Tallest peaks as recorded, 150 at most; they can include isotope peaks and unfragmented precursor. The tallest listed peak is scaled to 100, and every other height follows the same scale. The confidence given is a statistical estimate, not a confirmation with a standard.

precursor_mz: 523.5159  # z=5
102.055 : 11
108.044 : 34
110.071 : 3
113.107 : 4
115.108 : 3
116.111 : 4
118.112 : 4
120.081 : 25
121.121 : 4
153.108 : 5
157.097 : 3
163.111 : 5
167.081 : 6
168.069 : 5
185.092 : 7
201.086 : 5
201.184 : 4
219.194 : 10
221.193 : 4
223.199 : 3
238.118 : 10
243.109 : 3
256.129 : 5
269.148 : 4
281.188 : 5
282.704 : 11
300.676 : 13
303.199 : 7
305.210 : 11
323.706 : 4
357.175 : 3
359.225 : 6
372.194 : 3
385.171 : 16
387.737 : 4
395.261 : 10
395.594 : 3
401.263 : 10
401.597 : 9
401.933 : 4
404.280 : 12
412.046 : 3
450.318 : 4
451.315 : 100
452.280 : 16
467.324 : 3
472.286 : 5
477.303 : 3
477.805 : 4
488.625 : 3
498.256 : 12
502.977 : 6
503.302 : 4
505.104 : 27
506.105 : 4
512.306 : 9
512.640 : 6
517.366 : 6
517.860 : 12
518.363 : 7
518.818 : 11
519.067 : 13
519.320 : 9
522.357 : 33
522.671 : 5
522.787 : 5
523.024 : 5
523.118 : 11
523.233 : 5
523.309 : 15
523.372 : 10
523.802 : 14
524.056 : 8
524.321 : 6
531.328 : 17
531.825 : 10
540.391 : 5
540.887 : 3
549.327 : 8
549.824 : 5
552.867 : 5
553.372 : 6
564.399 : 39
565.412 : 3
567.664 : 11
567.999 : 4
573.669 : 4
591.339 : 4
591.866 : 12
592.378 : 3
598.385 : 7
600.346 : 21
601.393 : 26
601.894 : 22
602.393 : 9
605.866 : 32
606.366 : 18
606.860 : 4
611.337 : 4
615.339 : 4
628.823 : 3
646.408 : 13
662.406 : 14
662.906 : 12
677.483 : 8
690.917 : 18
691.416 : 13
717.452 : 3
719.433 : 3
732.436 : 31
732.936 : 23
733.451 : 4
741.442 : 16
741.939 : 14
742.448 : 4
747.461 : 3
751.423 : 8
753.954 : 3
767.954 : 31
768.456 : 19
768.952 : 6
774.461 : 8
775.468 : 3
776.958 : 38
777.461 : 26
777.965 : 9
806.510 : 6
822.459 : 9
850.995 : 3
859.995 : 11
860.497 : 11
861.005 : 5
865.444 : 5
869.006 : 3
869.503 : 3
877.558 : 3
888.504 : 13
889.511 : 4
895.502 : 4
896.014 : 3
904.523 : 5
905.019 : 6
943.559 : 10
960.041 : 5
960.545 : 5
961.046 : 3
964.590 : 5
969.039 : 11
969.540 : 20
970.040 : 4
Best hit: (+304.21)-FAGLIHPGLIGTAPSAELLK(+304.21)
How sure: near certain
Modified residues: an iTRAQ 8-plex tag on the N-terminus and an iTRAQ 8-plex tag on K20 | Formula: C108[13C]14H201N29[15N]2O31 | Precursor error: -3.2 ppm | Bond coverage: 15 of 19 | Residues the ladder does not order: A2-I5, P7-G8
Ions assigned:
y1+ 451.315
y2+ 564.399
y2++ 282.704
y3+ 677.483
y5+ 877.558
y6+ 964.590
y7++ 531.328
b1+ 452.280
b5+ 806.510
b6+ 943.559
b6++ 472.286
b8++ 549.327
b9++ 605.866
b10++ 662.406
b11++ 690.917
b12++ 741.442
b13++ 776.958
b15++ 869.006
b16++ 904.523
b17++ 969.039
b12-H2O++ 732.436
b13-H2O++ 767.954
b15-H2O++ 859.995
b16-H2O++ 895.502
b17-H2O++ 960.041
int PS-CO 157.097
int PS-H2O 167.081
int PS 185.092
int AE 201.086
int APS-H2O 238.118
int APS 256.129
int TAPS 357.175
int PSAE 385.171
int PSAEL 498.256
int PSAELL 611.337
immonium E 102.055
immonium H 110.071
cleaved tag 305.210
tag reporter 113.107
tag reporter 115.108
tag reporter 116.111
tag reporter 118.112
tag reporter 121.121
y7++ M+1 531.825
b8++ M+1 549.824
b9++ M+1 606.366
b10++ M+1 662.906
b11++ M+1 691.416
b12-H2O++ M+1 732.936
b12++ M+1 741.939
b13-H2O++ M+1 768.456
b13-H2O++ M+2 768.952
b13++ M+1 777.461
b13++ M+2 777.965
b15-H2O++ M+1 860.497
b15-H2O++ M+2 861.005
b15++ M+1 869.503
b16++ M+1 905.019
b17-H2O++ M+1 960.545
b17-H2O++ M+2 961.046
b17++ M+1 969.540
b17++ M+2 970.040

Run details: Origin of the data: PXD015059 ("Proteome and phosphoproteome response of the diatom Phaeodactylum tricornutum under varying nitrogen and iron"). Species sampled: Phaeodactylum tricornutum. Conditions of this sample: material: cells. The digestion used trypsin. Spectra were acquired on LTQ Orbitrap Velos.